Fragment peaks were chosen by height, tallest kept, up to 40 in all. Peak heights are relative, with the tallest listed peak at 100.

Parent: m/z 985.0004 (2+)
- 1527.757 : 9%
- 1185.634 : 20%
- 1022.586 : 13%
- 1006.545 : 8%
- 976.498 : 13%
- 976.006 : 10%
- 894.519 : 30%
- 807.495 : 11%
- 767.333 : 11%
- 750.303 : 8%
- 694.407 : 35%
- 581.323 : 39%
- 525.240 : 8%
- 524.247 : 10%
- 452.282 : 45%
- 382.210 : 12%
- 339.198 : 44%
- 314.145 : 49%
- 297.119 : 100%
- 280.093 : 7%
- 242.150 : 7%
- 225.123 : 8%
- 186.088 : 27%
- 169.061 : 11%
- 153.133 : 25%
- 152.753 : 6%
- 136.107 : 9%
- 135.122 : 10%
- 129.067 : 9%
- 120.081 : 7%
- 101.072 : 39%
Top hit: QGQIDNQYQSLLELGEK(+6)
Est. probability: 0.99
Modifications: a heavy SILAC label on K17; Molecular formula: C78[13C]6H135N23O31; Intensity explained: 88%; Cleavages seen: 11 of 16; Organism: Mus musculus; Observed mass: 1967.986 Da; Order not fixed by the main ion series: Q1-G2, I4-Q7, G15-E16
What each peak is: 297.119 = b3-NH3, 314.145 = b3, 452.282 = y4, 339.198 = y3, 581.323 = y5, 101.072 = a1, 694.407 = y6, 894.519 = y8, 186.088 = b2, 153.133 = y1, 1185.634 = y10, 1022.586 = y9, 976.498 = prec-NH3²⁺, 767.333 = b7-NH3, 169.061 = b2-NH3, 807.495 = y7, 524.247 = b5-H2O, 976.006 = prec-H2O²⁺, 135.122 = y1-H2O, 136.107 = y1-NH3, 525.240 = b5-NH3, 242.150 = internal-QI

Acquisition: The analysed material came from Mus musculus. The study asks whether TET1 has catalytic activity-independent functions at bivalent genes in mouse embryonic stem cells by mapping its protein interactome. FLAG-tagged TET1 immunoprecipitates were compared with empty-vector immunoprecipitates by SILAC, in two label-swapped biological replicates. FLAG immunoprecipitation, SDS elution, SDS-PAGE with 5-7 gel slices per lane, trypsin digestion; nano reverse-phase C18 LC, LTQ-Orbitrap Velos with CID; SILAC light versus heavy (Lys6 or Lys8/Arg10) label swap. Experimental condition: material: embryonic stem cells; silac mix: Tet1 FLAG IP (light) vs empty vector IP (heavy). For digestion, trypsin was used. Fragment spectra were generated by HCD and measured on LTQ Orbitrap Velos.